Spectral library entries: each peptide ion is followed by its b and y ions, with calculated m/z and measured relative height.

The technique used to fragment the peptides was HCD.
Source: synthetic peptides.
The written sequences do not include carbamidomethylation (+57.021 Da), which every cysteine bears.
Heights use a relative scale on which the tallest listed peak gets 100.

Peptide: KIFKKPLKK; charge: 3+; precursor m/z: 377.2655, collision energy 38
147.113	57	y1
242.186	43	b2
243.176	14	y4 2+
275.208	79	y2
388.292	29	y3
485.345	100	y4
613.440	29	y5
741.535	7	y6
888.603	7	y7

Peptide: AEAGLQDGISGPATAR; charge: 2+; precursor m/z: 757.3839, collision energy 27
175.119	6	y1
201.087	19	b2
246.156	9	y2
272.124	9	b3
329.146	18	b4
347.204	8	y3
415.230	1	y9 2+
418.241	1	y4
442.230	18	b5
515.294	14	y5
536.773	10	y11 2+
570.288	8	b6
572.315	42	y6
593.315	5	y12 2+
621.826	2	y13 2+
657.344	18	y14 2+
659.347	100	y7
685.315	8	b7
721.865	1	y15 2+
742.337	5	b8
772.431	14	y8
829.453	50	y9
855.421	8	b9
942.453	4	b10
944.480	73	y10
999.474	1	b11
1072.538	72	y11
1167.564	2	b13
1185.622	8	y12
1242.644	12	y13
1268.612	1	b14
1313.681	10	y14

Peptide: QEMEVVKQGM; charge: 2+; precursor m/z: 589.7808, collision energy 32
150.058	28	y1
207.080	13	y2
258.108	32	b2
335.138	34	y3
389.149	12	b3
463.233	100	y4
515.255	5	b9 2+
518.192	8	b4
562.302	58	y5
617.260	7	b5
661.370	35	y6
790.413	22	y7
844.423	6	b7
921.453	19	y8
1050.496	3	y9

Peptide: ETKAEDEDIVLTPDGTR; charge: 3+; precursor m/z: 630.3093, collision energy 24
175.119	9	y1
273.138	27	y5 2+
323.661	14	y6 2+
333.188	14	y3
402.175	9	b7 2+
459.688	9	b8 2+
516.230	23	b9 2+
545.268	100	y5
565.764	27	b10 2+
646.315	82	y6
672.830	9	b12 2+
759.400	86	y7
858.468	32	y8
918.369	50	b8
1031.453	50	b9
1130.521	36	b10

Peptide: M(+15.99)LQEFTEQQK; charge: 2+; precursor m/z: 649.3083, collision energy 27
147.113	17	y1
261.127	60	b2
275.171	17	y2
389.185	69	b3
390.698	3	y6 2+
403.230	19	y3
518.228	28	b4
519.249	15	y8 2+
532.273	27	y4
575.791	3	y9 2+
633.320	67	y5
665.296	10	b5
766.344	5	b6
780.389	72	y6
895.387	4	b7
909.431	100	y7
1023.445	3	b8
1037.490	91	y8
1150.574	12	y9

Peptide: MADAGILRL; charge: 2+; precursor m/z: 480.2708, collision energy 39
132.102	42	y1
203.085	26	b2
288.203	14	y2
318.112	32	b3
401.287	26	y3
514.371	10	y4
571.393	50	y5
642.430	100	y6
757.457	90	y7
828.494	47	y8